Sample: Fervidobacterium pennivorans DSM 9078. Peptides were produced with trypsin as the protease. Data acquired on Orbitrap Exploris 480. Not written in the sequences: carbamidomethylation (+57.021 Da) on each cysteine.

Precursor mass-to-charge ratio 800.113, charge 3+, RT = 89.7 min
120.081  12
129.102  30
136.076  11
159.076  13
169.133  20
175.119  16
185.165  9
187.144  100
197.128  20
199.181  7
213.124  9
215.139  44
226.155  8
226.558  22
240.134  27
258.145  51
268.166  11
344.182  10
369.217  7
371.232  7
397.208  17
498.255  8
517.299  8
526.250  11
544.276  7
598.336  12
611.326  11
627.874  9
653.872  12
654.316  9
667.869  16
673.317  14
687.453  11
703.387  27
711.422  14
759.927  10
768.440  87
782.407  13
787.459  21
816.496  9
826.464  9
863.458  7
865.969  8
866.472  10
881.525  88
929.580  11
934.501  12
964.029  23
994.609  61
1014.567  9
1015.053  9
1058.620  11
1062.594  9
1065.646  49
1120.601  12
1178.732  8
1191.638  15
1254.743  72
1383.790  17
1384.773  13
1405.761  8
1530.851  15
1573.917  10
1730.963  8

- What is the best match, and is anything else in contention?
  TGVITPVAEFEPVELEGTIIKR
Est. probability: 0.99
Other possibilities: nothing close

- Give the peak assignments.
  120.081 is immonium F; 159.076 is b2; 175.119 is y1; 240.134 is b3-H2O; 258.145 is b3; 268.166 is internal PVA; 371.232 is b4; 397.208 is internal PVAE; 544.276 is internal PVAEF; 627.874 is y11++; 673.317 is internal PVAEFE; 687.453 is y6; 816.496 is y7; 865.969 is y15++; 866.472 is y15++ isotope; 929.580 is y8; 964.029 is y17++; 1014.567 is y18++; 1058.620 is y9; 1062.594 is y19-NH3++; 1254.743 is y11; 1383.790 is y12; 1530.851 is y13

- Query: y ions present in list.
  y1, y6, y7, y8, y9, y11, y12, y13, y15, y17 and y18.

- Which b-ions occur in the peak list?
  b2, b3 and b4.